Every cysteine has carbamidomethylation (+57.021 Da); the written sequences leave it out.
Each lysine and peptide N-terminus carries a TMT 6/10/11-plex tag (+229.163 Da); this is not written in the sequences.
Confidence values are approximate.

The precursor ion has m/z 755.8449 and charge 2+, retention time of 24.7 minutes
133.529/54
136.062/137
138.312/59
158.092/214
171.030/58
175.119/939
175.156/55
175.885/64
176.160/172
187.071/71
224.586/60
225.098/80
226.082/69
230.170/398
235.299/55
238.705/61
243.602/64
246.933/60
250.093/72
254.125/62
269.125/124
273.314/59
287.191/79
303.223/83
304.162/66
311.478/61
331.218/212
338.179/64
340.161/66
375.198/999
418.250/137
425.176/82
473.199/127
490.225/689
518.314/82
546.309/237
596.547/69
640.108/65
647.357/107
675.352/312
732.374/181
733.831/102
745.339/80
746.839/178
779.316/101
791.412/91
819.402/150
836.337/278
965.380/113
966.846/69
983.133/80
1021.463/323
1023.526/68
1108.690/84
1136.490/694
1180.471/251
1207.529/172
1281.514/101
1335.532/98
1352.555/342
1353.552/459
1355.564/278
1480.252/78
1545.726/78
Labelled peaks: y1 at 175.12, y2 at 304.16, y3 at 375.20, y4 at 490.23, y7 at 779.32, y8 at 836.34, y9 at 965.38, y11 at 1180.47, b1 at 331.22, b2 at 418.25, b3 at 546.31, b4 at 675.35, b5 at 732.37, b6 at 819.40, b8 at 1021.46, b9 at 1136.49, b10 at 1207.53, y1-NH3 at 158.09, y4-NH3 at 473.20, a1 at 303.22, a3 at 518.31, a4 at 647.36, a6 at 791.41, parent-H2O++ at 746.84, internal-EG at 187.07, cleaved tag at 230.17
Ranked matches: {"TSQEGSSDDAER": 0.99}
Modified residues: only the fixed ones
Calculated mass: 1509.6746 Da
Intensity explained: 66%
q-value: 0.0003
Taxon: Homo sapiens
Neutral mass: 1509.675 Da
Order taken from the database: S7-D8

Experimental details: The sample material stems from Homo sapiens. Sample conditions: material: cells; medium: IMDM with GlutaMAX and 10% fetal bovine serum; extract: pSer/pThr phosphopeptides (Ti4+-IMAC). Protease: trypsin. MS/MS on Q Exactive Plus, fragmentation by HCD.